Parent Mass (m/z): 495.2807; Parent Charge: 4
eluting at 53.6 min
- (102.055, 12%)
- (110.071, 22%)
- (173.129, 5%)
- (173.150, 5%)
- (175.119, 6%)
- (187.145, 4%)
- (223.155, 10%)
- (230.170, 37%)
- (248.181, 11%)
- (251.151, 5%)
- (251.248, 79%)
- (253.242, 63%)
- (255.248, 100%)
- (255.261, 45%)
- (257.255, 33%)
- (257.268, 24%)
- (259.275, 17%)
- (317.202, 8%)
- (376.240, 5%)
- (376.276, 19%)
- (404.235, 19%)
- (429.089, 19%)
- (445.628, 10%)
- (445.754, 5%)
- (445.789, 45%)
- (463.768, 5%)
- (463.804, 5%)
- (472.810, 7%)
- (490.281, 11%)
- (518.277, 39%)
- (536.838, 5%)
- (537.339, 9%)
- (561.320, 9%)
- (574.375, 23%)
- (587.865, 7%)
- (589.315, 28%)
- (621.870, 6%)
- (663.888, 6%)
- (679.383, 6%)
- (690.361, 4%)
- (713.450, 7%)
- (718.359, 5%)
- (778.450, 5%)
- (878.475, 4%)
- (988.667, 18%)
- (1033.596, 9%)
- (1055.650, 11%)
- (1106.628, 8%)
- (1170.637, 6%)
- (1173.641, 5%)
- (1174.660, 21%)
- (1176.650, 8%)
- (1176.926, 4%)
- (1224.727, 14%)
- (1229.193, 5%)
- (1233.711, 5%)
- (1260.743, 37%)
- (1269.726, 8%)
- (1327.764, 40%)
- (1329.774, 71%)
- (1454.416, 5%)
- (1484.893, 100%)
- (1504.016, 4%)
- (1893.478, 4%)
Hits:
1) [TMT6plex]-SSNAESTQTIRPTK[TMT6plex]: 99%
Modified residues: a TMT 6/10/11-plex tag on the N-terminus and a TMT 6/10/11-plex tag on K14; Formula: C77[13C]8H146N22[15N]2O29; Monoisotopic mass: 1977.0897 Da; Matched intensity: 25%; Cleavages seen: 9 of 13; Residues the ladder does not order: S6-T7, T9-R11, P12-T13
Peak assignments: 518.277 b3+; 1260.743 y9+; 230.170 intact tag; 589.315 b4+; 574.375 y3+; 404.235 b2+; 376.276 y1+; 102.055 Imm-E; 1055.650 y7-NH3+; 490.281 a3+; 561.320 a4+; 317.202 b1+; 472.810 y6++; 713.450 y4-NH3+; 621.870 y9-H2O++; 463.804 y6-H2O++; 718.359 b5+; 536.838 y7++; 376.240 a2+; 690.361 a5+

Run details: The biological material was derived from Cyprinodon variegatus. Experimental condition: run type: fraction series; material: liver; sex: male; TMT mix: 5 ethinyl estradiol 100 ng/L pools and 5 solvent control (DMSO) pools; time: 7 days exposure. For digestion, trypsin was used. The measurements were made on LTQ Orbitrap Elite.